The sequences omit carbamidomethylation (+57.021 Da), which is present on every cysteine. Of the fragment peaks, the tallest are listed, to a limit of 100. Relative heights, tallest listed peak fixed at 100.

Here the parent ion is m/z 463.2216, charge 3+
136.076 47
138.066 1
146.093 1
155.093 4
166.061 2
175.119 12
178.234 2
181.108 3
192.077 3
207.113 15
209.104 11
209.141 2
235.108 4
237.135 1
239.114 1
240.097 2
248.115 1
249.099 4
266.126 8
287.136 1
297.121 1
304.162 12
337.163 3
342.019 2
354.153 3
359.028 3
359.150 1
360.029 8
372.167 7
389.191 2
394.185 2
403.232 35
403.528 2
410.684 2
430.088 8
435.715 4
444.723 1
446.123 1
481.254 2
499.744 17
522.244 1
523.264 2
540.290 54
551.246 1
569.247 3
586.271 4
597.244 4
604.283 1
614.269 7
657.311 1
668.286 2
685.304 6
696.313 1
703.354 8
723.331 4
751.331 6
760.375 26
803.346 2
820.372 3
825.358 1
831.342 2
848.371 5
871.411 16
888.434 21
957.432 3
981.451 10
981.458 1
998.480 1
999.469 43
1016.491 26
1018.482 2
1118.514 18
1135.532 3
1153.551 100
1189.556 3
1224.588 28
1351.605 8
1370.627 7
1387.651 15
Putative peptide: YAHQQGYHVER - very high
Mods: none
Chemical formula: C61H86N20O18
Error: +0.1 ppm
Explained intensity: 80%
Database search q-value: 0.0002
Protein: Isoleucine--tRNA ligase, cytoplasmic (LOC113503469, A0A7E5WKN8)
Protein positions: 74-84
Measured neutral mass: 1386.643 Da
Marked peaks:
136.076: imm. Y
175.119: y1
181.108: internal AH-CO
207.113: a2
209.104: internal AH
209.141: internal HV-CO
235.108: b2
237.135: internal HV
266.126: internal HQ
287.136: y2-NH3
304.162: y2
337.163: internal AHQ
354.153: b3-H2O
372.167: b3
394.185: internal HQQ
403.232: y3
435.715: y7-H2O++
444.723: y7++
499.744: y8-H2O++
523.264: y4-NH3
540.290: y4
604.283: y10-NH3++
657.311: a6
668.286: b6-NH3
685.304: b6
703.354: y5
760.375: y6
820.372: a7
831.342: b7-NH3
848.371: b7
871.411: y7-NH3
888.434: y7
998.480: y8-H2O
999.469: y8-NH3
1016.491: y8
1135.532: y9-H2O
1153.551: y9
1224.588: y10
1387.651: parent

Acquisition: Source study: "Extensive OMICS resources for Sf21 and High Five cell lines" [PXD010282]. Species in the dataset: Spodoptera frugiperda and Trichoplusia ni. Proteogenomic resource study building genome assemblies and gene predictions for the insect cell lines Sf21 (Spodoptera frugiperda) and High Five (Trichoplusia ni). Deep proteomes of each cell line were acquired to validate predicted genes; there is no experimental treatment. Sample details: strain: High Five; material: cells; extract: tryptic peptides, high pH reversed-phase prefractionated; method: MaxQuant Andromeda peak list, HCD FTMS. The proteins were cleaved with trypsin. Charge deconvolution was applied to those fragments whose charge was readable.